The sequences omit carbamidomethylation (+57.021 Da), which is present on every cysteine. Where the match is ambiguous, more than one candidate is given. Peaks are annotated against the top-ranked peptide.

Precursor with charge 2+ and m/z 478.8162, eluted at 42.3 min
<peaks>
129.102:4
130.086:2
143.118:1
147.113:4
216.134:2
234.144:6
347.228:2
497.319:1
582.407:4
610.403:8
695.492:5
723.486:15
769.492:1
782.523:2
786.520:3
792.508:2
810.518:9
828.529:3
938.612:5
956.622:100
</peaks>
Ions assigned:
| m/z | ion |
|---|---|
| 147.113 | y1 |
| 234.144 | y2 |
| 347.228 | y3 |
| 786.520 | y7 |
| 497.319 | b5 |
| 610.403 | b6 |
| 723.486 | b7 |
| 810.518 | b8 |
| 129.102 | y1-H2O |
| 130.086 | y1-NH3 |
| 216.134 | y2-H2O |
| 769.492 | y7-NH3 |
| 792.508 | b8-H2O |
| 143.118 | a2 |
| 582.407 | a6 |
| 695.492 | a7 |
| 782.523 | a8 |
| 956.622 | p |
ID: GLARVILSK
Match confidence: secure, 99%
Other contenders: none in contention
Molecular formula: C43H81N13O11
Theoretical neutral mass: 955.6179 Da
Error: -0.0 ppm
Share of listed intensity explained: 96%
Cleavages seen: 5 of 8
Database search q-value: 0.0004
Protein's organism: Homo sapiens
Precursor neutral mass: 955.618 Da

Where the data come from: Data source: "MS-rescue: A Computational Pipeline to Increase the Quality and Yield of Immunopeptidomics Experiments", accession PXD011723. The specimen is from Homo sapiens. Prep note: protease digestion skipped. Instrument = Orbitrap Fusion Lumos.